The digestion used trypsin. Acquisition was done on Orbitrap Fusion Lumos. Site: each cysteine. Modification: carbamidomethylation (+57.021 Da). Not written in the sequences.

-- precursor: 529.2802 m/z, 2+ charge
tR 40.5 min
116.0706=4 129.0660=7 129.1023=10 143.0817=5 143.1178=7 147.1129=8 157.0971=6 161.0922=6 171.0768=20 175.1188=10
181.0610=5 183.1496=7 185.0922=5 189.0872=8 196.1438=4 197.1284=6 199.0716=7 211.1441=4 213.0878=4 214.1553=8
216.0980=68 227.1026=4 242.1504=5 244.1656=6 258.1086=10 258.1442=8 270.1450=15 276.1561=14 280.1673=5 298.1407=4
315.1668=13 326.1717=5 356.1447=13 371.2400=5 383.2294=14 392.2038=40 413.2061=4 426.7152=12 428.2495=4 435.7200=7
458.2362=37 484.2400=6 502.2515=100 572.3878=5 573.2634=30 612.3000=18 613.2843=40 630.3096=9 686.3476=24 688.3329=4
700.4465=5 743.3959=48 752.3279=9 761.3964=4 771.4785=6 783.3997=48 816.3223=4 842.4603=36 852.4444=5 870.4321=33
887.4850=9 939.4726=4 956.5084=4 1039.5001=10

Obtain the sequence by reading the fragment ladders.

The 2+ precursor at m/z 529.2802 corresponds to a neutral mass of 1056.546 Da.

y series, read from the C-terminus, starting from water plus a proton (19.018):
y1 147.1129: +128.0951 = K
y2 276.1561: +129.0432 = E
y4 502.2515: +226.0954 = a gap (could be E + P, in either order)
y5 630.3096: +128.0581 = Q
y6 743.3959: +113.0863 = L/I
y7 842.4603: +99.0644 = V
y8 956.5084: +114.0481 = N
Difference between MH+ and the last y ion: 101.04 = T

Take a proton (1.007) as the start and read the b series from the N-terminus:
b2 216.0980: +215.0907 = a gap (could be N + T, or Q + S, in either order)
b3 315.1668: +99.0688 = V
b4 428.2495: +113.0827 = L/I

Reading, N- to C-terminus: TNVLQ[226.0954 Da]EK (unresolved stretches are given as masses). Leu and Ile weigh the same, so both are written L.

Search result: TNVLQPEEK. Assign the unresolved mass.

Gap 226.0954 -> PE (226.095)
The whole peptide comes to 1056.545 Da, against 1056.546 measured.

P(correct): 0.99
Explained peaks: 129.1023: y1-H2O; 147.1129: y1; 199.0716: b2-NH3; 214.1553: int(LQ-CO); 216.0980: b2; 227.1026: int(PE); 242.1504: int(LQ); 258.1442: y2-H2O; 276.1561: y2; 298.1407: b3-NH3; 315.1668: b3; 356.1447: int(PEE); 428.2495: b4; 484.2400: y4-H2O; 502.2515: y4; 612.3000: y5-H2O; 613.2843: y5-NH3; 630.3096: y5; 743.3959: y6; 842.4603: y7; 939.4726: y8-NH3; 956.5084: y8